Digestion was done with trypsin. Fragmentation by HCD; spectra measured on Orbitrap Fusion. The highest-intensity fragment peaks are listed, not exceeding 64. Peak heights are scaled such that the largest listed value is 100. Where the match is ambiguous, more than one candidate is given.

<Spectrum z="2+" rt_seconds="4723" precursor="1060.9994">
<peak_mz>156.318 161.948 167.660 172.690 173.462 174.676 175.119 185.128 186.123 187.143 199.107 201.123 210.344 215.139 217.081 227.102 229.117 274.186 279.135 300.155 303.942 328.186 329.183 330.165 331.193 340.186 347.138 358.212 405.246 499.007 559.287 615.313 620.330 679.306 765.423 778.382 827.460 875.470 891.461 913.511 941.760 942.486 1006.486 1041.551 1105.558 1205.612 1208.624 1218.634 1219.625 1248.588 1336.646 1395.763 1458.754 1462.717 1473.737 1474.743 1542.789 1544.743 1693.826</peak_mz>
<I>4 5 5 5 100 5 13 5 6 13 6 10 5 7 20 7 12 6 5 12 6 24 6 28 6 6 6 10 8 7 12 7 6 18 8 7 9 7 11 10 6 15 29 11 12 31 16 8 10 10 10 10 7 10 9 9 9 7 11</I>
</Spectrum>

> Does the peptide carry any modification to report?
Yes, specifically oxidation on M15.

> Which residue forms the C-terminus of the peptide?
Arginine, written R.

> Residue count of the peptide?
18 amino acid residues.

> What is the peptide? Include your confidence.
TDLVDDDELVDLVEM[Oxidation]EVR [0.99]

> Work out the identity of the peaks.
175.119 y1; 217.081 b2; 274.186 y2; 328.186 internal DLV; 330.165 b3; 679.306 y5; 778.382 y6; 827.460 y7-CH4SO; 891.461 y7; 942.486 y8-CH4SO; 1006.486 y8; 1041.551 y9-CH4SO; 1105.558 y9; 1218.634 y10; 1462.717 y12

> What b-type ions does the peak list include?
b2 and b3.